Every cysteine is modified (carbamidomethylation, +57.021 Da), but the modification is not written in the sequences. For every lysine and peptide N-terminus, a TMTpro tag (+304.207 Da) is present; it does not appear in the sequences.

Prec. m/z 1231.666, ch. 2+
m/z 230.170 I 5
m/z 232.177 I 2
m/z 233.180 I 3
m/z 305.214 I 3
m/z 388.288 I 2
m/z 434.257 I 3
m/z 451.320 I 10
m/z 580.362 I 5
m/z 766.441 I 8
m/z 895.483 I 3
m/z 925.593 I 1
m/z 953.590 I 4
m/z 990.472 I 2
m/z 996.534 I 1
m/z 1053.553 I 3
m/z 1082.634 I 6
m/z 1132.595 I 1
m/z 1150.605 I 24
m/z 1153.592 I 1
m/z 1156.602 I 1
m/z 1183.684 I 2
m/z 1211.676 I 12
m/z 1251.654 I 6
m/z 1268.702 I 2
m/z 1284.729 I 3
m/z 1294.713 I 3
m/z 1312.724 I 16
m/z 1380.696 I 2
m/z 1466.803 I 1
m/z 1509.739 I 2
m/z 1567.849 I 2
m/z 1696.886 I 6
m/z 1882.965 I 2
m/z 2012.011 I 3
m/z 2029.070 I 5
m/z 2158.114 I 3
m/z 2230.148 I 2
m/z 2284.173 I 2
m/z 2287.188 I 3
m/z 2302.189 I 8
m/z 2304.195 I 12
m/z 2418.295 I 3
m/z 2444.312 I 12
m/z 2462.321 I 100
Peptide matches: {"ESKEETPGTEWEK": 0.99}
Cleavages seen: 11 of 12 | Protein match: Clathrin light chain B (Cltb, P08082) | Protein positions: 182-194 | Protein's organism: Rattus norvegicus | Order not fixed by the main ion series: S2-K3
Peak identities:
451.320  y1
580.362  y2
766.441  y3
895.483  y4
996.534  y5
1053.553  y6
1150.605  y7
1251.654  y8
1380.696  y9
1509.739  y10
2029.070  y12
434.257  b1
953.590  b3
1082.634  b4
1211.676  b5
1312.724  b6
1466.803  b8
1567.849  b9
1696.886  b10
1882.965  b11
2012.011  b12
1132.595  y7-H2O
1294.713  b6-H2O
925.593  a3
1183.684  a5
1284.729  a6
2462.321  precursor
305.214  intact tag

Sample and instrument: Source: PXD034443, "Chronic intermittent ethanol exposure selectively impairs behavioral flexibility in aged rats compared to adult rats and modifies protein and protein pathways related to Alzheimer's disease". Derived from Rattus norvegicus. The sample: material: hippocampus; time: aged (70 weeks old at start); tmt mix: ethanol gavage and water gavage rats; fraction: 17. Proteins were digested with trypsin. MS/MS acquired on Q Exactive HF.